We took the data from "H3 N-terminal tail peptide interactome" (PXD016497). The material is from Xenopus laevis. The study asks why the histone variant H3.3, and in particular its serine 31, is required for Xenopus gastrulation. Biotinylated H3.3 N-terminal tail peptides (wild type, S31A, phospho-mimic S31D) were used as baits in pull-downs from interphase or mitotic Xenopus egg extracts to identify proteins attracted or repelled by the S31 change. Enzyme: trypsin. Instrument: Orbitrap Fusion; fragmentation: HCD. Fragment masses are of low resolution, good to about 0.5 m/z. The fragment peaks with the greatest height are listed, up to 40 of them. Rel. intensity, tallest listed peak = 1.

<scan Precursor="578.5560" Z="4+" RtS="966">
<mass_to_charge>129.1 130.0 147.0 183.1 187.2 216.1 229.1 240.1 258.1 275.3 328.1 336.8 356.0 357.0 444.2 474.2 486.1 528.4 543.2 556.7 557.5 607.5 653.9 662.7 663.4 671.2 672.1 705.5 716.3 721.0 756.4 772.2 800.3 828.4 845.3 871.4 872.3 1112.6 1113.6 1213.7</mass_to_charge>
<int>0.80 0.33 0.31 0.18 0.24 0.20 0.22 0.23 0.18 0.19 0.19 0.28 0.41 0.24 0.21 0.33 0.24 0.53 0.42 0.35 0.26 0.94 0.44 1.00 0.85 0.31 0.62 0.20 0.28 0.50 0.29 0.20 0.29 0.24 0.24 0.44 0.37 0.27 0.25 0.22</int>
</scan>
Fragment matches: y1 (147.0), y2 (275.3), y4 (474.2), y6 (716.3), y7 (845.3), y9 2+ (528.4), y10 (1112.6), y10 2+ (556.7), y11 2+ (607.5), y12 2+ (671.2), y13 2+ (721.0), y14 2+ (756.4), b2 (216.1), b4 (444.2), b5 (543.2), b6 (672.1), b6 2+ (336.8), b7 (800.3), b8 (871.4), b9 2+ (486.1), y1-H2O (129.1), y2-NH3 (258.1), y7-NH3 (828.4)
Best hit: KSPMVEQAVQTGPLENQAQKK
ID confidence: 0.99
Mods: none
Elemental formula: C98H167N29O33S
Explained intensity: 59%
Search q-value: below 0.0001
Precursor neutral mass: 2310.195 Da
Order not shown by the fragments: K1-S2, P3-M4, P13-L14, N16-Q17, A18-Q19